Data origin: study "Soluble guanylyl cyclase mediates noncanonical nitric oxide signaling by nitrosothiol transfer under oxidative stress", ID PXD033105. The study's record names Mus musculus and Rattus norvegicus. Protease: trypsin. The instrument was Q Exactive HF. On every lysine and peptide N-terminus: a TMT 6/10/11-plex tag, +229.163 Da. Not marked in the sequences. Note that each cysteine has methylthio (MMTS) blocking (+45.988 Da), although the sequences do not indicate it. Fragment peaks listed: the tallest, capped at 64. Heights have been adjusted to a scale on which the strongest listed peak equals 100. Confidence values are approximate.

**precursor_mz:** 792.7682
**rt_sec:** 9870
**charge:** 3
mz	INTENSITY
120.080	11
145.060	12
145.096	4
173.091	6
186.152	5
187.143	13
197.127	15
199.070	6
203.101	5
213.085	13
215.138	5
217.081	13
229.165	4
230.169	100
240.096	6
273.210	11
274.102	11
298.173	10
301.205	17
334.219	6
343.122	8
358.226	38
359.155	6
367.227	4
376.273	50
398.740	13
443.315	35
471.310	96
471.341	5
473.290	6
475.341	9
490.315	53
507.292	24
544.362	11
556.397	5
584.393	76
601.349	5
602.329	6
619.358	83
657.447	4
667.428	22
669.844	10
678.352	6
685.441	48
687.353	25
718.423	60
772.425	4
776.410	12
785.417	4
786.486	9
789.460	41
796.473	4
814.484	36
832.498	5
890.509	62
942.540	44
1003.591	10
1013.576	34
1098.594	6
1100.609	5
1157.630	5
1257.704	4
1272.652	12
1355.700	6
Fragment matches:
y(1): 376.273
y(2): 490.315
y(3): 619.358
y(4): 718.423
y(5): 789.460
y(6): 890.509
y(7): 1003.591
b(1): 301.205
b(2): 358.226
b(3): 471.310
b(4): 584.393
b(5): 685.441
b(6): 814.484
b(7): 942.540
b(8): 1013.576
b(9): 1100.609
b(10): 1157.630
b(11): 1272.652
y(2)-NH3: 473.290
y(3)-H2O: 601.349
y(3)-NH3: 602.329
b(5)-H2O: 667.428
b(6)-H2O: 796.473
b(12)-H2O: 1355.700
a(1): 273.210
a(3): 443.315
a(4): 556.397
a(5): 657.447
a(6): 786.486
internal-SG: 145.060
internal-TA-CO: 145.096
internal-TA: 173.091
internal-LT-CO: 187.143
internal-LT-H2O: 197.127
internal-DT-H2O: 199.070
internal-LT: 215.138
internal-DT: 217.081
internal-GDT: 274.102
internal-TEQ: 359.155
intact tag: 230.169
Sequences that fit:
1. AGLLTEQASGDTLTAVENK 0.99
Modifications: only the fixed ones
Molecular formula: C96[13C]8H176N24[15N]2O36
Calculated monoisotopic mass: 2375.2950 Da
Intensity explained: 83%
Cleavages seen: 18 of 18
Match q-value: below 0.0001
Protein match: Vacuolar protein sorting-associated protein 33B (Vps33b, Q63616)
Residues: 440-458
Protein's organism: Rattus norvegicus
Precursor neutral mass: 2375.283 Da